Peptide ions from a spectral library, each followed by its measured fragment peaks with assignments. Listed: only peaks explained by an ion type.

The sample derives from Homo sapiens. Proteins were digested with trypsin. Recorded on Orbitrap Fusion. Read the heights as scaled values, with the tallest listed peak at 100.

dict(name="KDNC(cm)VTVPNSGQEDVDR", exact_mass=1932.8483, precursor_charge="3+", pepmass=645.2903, data={175.118: (14, "y1+"), 184.107: (4, "internal PN-CO"), 212.101: (20, "internal PN"), 244.128: (3, "b2+"), 281.124: (4, "internal PNS-H2O"), 290.144: (5, "y2+"), 299.133: (7, "internal PNS"), 351.147: (6, "b6-H2O++"), 356.155: (4, "internal PNSG"), 360.151: (3, "b6++"), 372.169: (4, "y6-H2O++"), 389.212: (12, "y3+"), 400.682: (2, "b7-H2O++"), 453.197: (2, "y8++"), 484.212: (3, "internal PNSGQ"), 504.239: (16, "y4+"), 519.182: (4, "b4+"), 549.744: (18, "b10-H2O++"), 550.238: (34, "b10-NH3++"), 558.748: (79, "b10++"), 590.261: (5, "a5+"), 601.224: (3, "b5-NH3+"), 608.279: (4, "y11++"), 615.274: (4, "y5-H2O+"), 618.255: (11, "b5+"), 633.282: (30, "y5+"), 639.278: (3, "parent-H2O+++"), 701.290: (23, "b6-H2O+"), 719.302: (23, "b6+"), 744.321: (5, "y6-NH3+"), 761.339: (13, "y6+"), 790.375: (10, "a7+"), 800.358: (23, "b7-H2O+"), 801.350: (13, "b7-NH3+"), 818.367: (100, "b7+"), 887.388: (5, "y8-H2O+"), 905.393: (39, "y8+"), 1001.424: (4, "y9-H2O+"), 1002.413: (9, "y9-NH3+"), 1019.435: (26, "y9+"), 1029.453: (6, "b9+"), 1098.480: (5, "b10-H2O+"), 1099.469: (11, "b10-NH3+"), 1116.489: (40, "b10+")})
Conf.: 0.99